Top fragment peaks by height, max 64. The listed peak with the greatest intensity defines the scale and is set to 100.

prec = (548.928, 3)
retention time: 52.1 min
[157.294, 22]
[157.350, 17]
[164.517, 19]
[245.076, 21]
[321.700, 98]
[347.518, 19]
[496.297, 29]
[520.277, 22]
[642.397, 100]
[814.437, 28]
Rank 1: EDTQDELGDPRLEK
Estimated probability: 60%
Could also be: -
Neutral mass: 1643.762 Da
Marked peaks:
245.076,b2
321.700,y5++
520.277,y9-NH3++
642.397,y5
814.437,y7

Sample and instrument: Material from Mus musculus was analysed. Digestion protease: trypsin. The peptide ions were fragmented by HCD; the mass spectrometer was Orbitrap Exploris 480.